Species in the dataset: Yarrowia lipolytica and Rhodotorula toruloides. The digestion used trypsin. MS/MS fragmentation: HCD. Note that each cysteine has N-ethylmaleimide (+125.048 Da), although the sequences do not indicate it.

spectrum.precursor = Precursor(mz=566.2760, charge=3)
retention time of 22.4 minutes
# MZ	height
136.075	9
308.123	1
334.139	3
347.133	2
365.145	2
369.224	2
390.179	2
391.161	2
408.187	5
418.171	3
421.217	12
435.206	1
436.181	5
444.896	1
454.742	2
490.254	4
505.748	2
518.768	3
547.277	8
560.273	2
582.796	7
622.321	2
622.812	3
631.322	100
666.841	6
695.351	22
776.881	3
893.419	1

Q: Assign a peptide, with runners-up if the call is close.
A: SGYGAPAGGPGGEGGRPPR
Estimated probability: 99%

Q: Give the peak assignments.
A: y3+ = 369.22 | y10++ = 490.25 | y11++ = 518.77 | y12++ = 547.28 | y13++ = 582.80 | y14++ = 631.32 | y15++ = 666.84 | y16++ = 695.35 | y17++ = 776.88 | b3+ = 308.12 | b4+ = 365.15 | b5+ = 436.18 | y14-H2O++ = 622.32 | y14-NH3++ = 622.81 | b4-H2O+ = 347.13 | b5-H2O+ = 418.17 | a5+ = 408.19 | precursor-H2O+++ = 560.27 | immonium Y = 136.08